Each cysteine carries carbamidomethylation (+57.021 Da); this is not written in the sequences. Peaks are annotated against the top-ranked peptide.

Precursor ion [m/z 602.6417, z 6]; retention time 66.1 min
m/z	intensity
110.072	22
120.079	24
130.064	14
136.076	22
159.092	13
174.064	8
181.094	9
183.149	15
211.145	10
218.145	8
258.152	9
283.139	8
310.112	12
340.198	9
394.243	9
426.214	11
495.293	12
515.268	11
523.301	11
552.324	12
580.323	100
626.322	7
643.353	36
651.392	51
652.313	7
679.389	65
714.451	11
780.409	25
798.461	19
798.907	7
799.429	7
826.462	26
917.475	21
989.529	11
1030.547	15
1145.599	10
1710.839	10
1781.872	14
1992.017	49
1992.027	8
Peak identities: {"110.072": "immonium H", "120.079": "immonium F", "136.076": "immonium Y", "159.092": "immonium W", "183.149": "int PI-28", "211.145": "int PI", "258.152": "b(2)", "310.112": "int GHD", "340.198": "b(7)^2", "426.214": "int PRGD", "523.301": "b(5)", "552.324": "a(6)", "580.323": "b(6)", "626.322": "y(6)-17", "643.353": "y(6)", "651.392": "a(7)", "679.389": "b(7)", "780.409": "y(7)", "798.461": "a(8)", "798.907": "y(15)^2", "826.462": "b(8)", "917.475": "y(8)", "989.529": "b(9)", "1030.547": "y(9)", "1145.599": "y(10)", "1710.839": "y(16)", "1781.872": "y(17)", "1992.017": "y(19)"}
Call: RTPPAGVFYQGWSATPIANGSLGHDIHHPRGDAK, 90%
PTMs: none | Calculated monoisotopic mass: 3609.7978 Da | Mass error: +2.4 ppm | Share of listed intensity explained: 85% | Bonds covered: 15 of 33 | Neutral mass: 3609.807 Da

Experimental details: Digestion protease: trypsin. Run on TripleTOF 5600.